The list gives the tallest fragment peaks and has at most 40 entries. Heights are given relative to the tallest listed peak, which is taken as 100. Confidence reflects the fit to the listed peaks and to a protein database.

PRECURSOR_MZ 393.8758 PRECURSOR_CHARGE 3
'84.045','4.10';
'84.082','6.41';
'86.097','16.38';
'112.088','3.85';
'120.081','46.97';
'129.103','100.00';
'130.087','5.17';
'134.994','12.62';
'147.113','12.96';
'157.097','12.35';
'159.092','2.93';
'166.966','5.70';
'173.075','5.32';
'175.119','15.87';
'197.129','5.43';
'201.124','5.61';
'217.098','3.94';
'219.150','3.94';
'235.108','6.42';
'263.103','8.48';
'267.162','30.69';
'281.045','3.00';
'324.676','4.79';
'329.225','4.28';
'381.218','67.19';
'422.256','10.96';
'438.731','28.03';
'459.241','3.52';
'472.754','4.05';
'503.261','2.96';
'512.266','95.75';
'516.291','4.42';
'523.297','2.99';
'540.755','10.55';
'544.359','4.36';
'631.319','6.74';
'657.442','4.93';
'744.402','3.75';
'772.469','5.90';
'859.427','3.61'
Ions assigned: 175.12 (y1) | 267.16 (y4++) | 324.68 (y5++) | 381.22 (y6++) | 438.73 (y7++) | 512.27 (y8++) | 157.10 (b2) | 516.29 (y4-NH3) | 631.32 (y5-NH3) | 744.40 (y6-NH3) | 859.43 (y7-NH3) | 129.10 (a2) | 235.11 (internal FD-CO) | 263.10 (internal FD) | 86.10 (imm L/I) | 112.09 (imm R-NH3) | 120.08 (imm F)
Shortlist:
- GVFDLDTTRR: firm
Calculated mass: 1178.6044 Da
Protein's organism: Mus musculus
Precursor neutral mass: 1178.606 Da

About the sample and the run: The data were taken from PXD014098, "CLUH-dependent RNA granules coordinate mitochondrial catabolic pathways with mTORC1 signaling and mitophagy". Derived from Mus musculus. Sample conditions: material: primary hepatocytes; genotype: liver-specific Cluh knockout. enzyme=trypsin. Mass spectrometer: Q Exactive. Fragmentation method: HCD.